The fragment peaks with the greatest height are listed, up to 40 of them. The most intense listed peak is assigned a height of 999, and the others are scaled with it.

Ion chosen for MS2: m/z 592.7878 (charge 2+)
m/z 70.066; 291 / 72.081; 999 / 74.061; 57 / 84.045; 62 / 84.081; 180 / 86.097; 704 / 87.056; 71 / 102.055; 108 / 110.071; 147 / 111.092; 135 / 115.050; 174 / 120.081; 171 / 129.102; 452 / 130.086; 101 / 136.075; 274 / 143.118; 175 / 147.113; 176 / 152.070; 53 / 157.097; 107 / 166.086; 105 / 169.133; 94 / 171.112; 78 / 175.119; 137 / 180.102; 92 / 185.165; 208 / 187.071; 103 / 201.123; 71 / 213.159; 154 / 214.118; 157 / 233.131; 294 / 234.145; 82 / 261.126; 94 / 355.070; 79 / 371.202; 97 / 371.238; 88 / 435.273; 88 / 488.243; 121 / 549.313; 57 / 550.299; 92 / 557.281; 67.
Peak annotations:
- 147.113: y1 +K
- 234.145: y2 +S
- 371.202: y3 +H
- 557.281: y4 +W
- 115.050: b1 +(+43.01)-A
- 214.118: b2 +V
- 129.102: y1-H2O
- 130.086: y1-NH3
- 87.056: a1
- 72.081: immonium V
- 84.045: immonium E-H2O
- 84.081: immonium K-NH3
- 102.055: immonium E
- 110.071: immonium H
Peptide candidates: {"(+43.01)-AVGEEVWHSK": 0.80, "something else": 0.20}
Observed mass: 1183.561 Da

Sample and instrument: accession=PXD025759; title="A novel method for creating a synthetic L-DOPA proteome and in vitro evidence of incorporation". Biological source: Homo sapiens. The sample: strain: SH-SY5Y; material: cell lysate tryptic digest (pooled, untreated cells); treatment: tyrosinase conversion; dose: tyrosinase:peptide 1:1. Digestion was done with trypsin. Instrument of acquisition: Q Exactive.